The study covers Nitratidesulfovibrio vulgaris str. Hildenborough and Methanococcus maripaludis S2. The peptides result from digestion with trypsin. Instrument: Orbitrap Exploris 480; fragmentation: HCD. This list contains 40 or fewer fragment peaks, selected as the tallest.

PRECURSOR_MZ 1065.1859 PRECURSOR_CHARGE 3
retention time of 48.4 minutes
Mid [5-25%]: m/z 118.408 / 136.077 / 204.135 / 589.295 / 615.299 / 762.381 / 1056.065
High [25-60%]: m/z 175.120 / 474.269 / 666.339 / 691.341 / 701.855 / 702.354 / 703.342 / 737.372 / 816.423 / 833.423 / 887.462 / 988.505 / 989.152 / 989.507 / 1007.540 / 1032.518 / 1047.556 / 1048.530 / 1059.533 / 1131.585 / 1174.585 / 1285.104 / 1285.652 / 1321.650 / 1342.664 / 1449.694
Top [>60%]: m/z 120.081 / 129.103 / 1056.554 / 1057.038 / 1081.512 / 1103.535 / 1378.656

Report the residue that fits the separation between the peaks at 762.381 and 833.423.
A difference of 71.042 is observed; it matches alanine (A), residue mass 71.037.

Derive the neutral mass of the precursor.
Result 3192.536 Da; calc: (m/z − 1.00728) × 3.

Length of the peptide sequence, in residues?
34 amino acid residues.

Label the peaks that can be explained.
{"204.135": "y2 +GK", "474.269": "y5 +AAQ", "589.295": "y6 +D", "703.342": "y7 +N", "816.423": "y8 +L", "887.462": "y9 +A", "988.505": "y10 +T", "1103.535": "y11 +D", "1174.585": "y12 +A", "1321.650": "y13 +F", "1378.656": "y14 +G", "1449.694": "y15 +A", "1081.512": "y23^2+", "691.341": "b7", "762.381": "b8 +A", "833.423": "b9 +A", "1032.518": "b11 +AQ", "1131.585": "b12 +V", "666.339": "b14^2+ +AE", "701.855": "b15^2+ +A", "737.372": "b16^2+ +A", "129.103": "y1-18", "120.081": "imm(F)", "702.354": "b15^2+ 13C"}

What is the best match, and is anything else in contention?
AKSDAAFAAAQVAEAAAAEAGFADTALNDAAQGK
P(correct): 99%
Next best: -

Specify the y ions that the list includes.
y2, y5, y6, y7, y8, y9, y10, y11, y12, y13, y14, y15 and y23.